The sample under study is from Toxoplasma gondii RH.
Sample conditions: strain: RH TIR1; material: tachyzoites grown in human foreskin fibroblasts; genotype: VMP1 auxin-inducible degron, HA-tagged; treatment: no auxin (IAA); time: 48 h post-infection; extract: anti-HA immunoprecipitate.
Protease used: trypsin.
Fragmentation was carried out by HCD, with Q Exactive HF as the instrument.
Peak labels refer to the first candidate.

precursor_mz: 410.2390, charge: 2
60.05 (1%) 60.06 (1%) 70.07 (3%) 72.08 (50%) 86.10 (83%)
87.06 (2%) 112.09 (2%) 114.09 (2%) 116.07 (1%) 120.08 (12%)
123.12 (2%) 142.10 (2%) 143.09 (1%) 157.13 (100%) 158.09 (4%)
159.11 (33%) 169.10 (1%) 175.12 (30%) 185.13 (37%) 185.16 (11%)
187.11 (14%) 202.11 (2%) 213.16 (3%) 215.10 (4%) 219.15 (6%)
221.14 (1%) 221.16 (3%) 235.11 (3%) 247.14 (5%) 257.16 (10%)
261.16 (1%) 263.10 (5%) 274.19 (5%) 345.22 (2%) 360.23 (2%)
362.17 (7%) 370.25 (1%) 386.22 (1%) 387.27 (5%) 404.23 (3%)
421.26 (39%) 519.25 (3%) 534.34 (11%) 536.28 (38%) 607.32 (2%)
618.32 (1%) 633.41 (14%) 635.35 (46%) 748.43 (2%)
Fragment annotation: y1 +R 175.12, y2 +V 274.19, y3 +F 421.26, y4 +D 536.28, y5 +V 635.35, y6 +L 748.43, b2 +AL 185.13, y1-NH3 158.09, y2-NH3 257.16, y3-NH3 404.23, y4-NH3 519.25, y5-NH3 618.32, a2 157.13, internal-LV-CO 185.16, internal-VD-CO 187.11, internal-LV 213.16, internal-VD 215.10, internal-FV-CO 219.15, internal-DF-CO 235.11, internal-FV 247.14, internal-DF 263.10, internal-VDF 362.17, V immonium 72.08, L/I immonium 86.10, R-NH3 immonium 112.09, F immonium 120.08
Peptide call: ALVDFVR
Estimated probability: 99%
Modified residues: none
Bond coverage: 6 of 6
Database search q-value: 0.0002
Protein: Alpha-galactosidase (BN1205_058220, B9QIJ3)
Taxon: Toxoplasma gondii
Residues whose order the peaks leave open: none